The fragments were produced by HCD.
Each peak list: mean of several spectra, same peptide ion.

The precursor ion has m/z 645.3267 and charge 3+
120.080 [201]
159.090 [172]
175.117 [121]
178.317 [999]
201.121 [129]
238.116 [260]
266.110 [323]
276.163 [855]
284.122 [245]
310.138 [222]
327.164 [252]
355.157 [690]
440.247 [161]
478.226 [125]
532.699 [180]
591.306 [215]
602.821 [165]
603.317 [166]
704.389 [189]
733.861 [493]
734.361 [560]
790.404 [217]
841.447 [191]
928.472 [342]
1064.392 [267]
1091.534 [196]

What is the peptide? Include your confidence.
E(pyro)TAAIFDLYSHLLSDTR - 0.99

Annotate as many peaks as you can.
276.163 is y(2)+, 355.157 is b(4)+, 734.361 is y(12)++ isotope, 733.861 is y(12)++, 928.472 is y(8)+, 266.110 is b(3)-H2O+, 327.164 is a(4)+, 284.122 is b(3)+, 790.404 is y(13)++, 591.306 is y(5)+, 120.080 is imm. F, 1091.534 is y(9)+, 841.447 is y(7)+, 704.389 is y(6)+, 603.317 is y(10)++ isotope, 602.821 is y(10)++, 201.121 is internal LS, 478.226 is y(4)+, 175.117 is y(1)+

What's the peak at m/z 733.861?
At m/z 733.861 the ion is y(12)++, which denotes the last 12 residues (FDLYSHLLSDTR), charge 2+.

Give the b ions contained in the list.
b3 and b4.

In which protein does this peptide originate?
Phosphoenolpyruvate-dependent phosphotransferase system (ptsP, P37177), residues 237 to 253.

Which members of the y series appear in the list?
y1, y2, y4, y5, y6, y7, y8, y9, y10, y12 and y13.